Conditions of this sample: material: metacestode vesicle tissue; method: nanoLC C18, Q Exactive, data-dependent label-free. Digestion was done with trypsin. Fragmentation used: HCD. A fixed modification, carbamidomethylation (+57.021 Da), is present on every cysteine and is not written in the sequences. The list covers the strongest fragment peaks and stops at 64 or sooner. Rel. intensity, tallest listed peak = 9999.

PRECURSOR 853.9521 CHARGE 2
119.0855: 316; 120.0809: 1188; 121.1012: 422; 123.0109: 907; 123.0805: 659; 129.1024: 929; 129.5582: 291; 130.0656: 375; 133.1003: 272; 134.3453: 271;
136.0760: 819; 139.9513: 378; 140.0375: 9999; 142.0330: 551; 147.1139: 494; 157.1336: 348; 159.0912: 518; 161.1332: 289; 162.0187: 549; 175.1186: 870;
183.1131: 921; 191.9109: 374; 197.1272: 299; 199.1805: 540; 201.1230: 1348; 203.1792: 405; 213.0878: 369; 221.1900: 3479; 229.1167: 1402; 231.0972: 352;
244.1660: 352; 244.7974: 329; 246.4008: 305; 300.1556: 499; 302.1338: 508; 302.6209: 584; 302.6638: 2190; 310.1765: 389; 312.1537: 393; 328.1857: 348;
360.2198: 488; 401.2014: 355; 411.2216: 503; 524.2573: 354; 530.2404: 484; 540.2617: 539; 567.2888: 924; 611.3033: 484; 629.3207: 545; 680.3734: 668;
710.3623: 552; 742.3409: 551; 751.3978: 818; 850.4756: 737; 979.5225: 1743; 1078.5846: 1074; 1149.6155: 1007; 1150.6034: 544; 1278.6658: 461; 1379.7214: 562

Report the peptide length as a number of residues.
16 residues in total.

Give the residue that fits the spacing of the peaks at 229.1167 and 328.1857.
The residue matching the gap of 99.0690 is valine (V), residue mass 99.0684.

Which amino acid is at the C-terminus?
Arginine, written R.

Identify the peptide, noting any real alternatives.
EVVTEAVEVAISTGFR
Confidence: 99%

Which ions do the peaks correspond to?
979.5225 → y9+
229.1167 → b2+
201.1230 → a2+
120.0809 → imm(F)
1078.5846 → y10+
1149.6155 → y11+
567.2888 → y5+
175.1186 → y1+
751.3978 → y7+
850.4756 → y8+
680.3734 → y6+
1379.7214 → y13+
710.3623 → b7-H2O+
629.3207 → b6+
540.2617 → b5-H2O+
302.1338 → int TEA
411.2216 → b4-H2O+
300.1556 → int EAV
611.3033 → b6-H2O+
1278.6658 → y12+
310.1765 → b3-H2O+
401.2014 → int VTEA
328.1857 → b3+